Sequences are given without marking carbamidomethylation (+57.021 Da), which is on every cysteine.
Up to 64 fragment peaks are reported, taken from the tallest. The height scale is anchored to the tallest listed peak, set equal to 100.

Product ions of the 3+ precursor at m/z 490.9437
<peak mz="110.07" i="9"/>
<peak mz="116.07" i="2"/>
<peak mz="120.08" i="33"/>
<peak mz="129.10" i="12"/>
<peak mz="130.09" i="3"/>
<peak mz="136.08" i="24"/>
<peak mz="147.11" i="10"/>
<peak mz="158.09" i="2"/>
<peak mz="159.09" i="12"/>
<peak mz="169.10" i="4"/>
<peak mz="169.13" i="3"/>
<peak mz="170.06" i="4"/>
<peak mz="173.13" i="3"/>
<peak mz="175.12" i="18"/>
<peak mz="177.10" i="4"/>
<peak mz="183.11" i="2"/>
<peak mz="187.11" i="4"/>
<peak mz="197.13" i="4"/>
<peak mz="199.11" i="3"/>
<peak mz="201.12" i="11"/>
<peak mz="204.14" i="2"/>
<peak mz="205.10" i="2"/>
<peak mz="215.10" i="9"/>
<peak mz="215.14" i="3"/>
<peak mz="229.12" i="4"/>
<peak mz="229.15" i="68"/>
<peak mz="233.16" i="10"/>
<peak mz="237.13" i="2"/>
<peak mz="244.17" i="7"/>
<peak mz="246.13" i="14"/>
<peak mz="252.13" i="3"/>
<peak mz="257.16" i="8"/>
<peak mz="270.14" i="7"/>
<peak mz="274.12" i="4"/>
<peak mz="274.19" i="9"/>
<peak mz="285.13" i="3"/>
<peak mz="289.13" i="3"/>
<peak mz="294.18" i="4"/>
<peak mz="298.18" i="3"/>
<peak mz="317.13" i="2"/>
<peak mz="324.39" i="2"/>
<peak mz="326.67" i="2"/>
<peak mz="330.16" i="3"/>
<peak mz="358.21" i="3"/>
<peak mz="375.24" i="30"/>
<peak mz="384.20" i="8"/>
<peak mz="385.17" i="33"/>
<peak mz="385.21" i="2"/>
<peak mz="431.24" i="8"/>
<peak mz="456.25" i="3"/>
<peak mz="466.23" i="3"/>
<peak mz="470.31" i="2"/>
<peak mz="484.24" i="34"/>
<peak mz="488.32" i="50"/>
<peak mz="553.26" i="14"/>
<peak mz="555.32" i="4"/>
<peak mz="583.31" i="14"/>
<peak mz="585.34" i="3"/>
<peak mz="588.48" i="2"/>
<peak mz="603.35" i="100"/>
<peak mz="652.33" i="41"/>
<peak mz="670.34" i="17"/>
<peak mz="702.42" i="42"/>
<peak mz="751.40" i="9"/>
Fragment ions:
175.12 y1 +R
274.19 y2 +V
375.24 y3 +T
488.32 y4 +L
603.35 y5 +D
702.42 y6 +V
197.13 b2 +VP
298.18 b3 +T
484.24 b5 +AD
583.31 b6 +V
670.34 b7 +S
158.09 y1-NH3
257.16 y2-NH3
358.21 y3-NH3
470.31 y4-H2O
585.34 y5-H2O
466.23 b5-H2O
652.33 b7-H2O
751.40 b8-H2O
169.13 a2
456.25 a5
555.32 a6
169.10 internal VS-H2O
173.13 internal TV-CO
183.11 internal TV-H2O
187.11 internal VS
199.11 internal PT
201.12 internal TV
215.10 internal DV
215.14 internal LT
229.12 internal DL
252.13 internal PTA-H2O
270.14 internal PTA
330.16 internal DLT
385.17 internal PTAD
Proposed sequence: VPTADVSVVDLTVR
Certainty: 99%
Molecular formula: C64H111N17O22
Monoisotopic mass: 1469.8090 Da
Precursor error: +0.2 ppm
Matched intensity: 65%
Bond coverage: 11 of 13
Neutral mass: 1469.809 Da

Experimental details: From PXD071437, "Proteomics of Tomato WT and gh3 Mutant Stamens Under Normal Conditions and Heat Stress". The sample is from Solanum lycopersicum. Experimental condition: strain: Micro-Tom; material: stamens from 10 mm floral buds. The peptides result from digestion with trypsin. Instrument for these spectra: Q Exactive.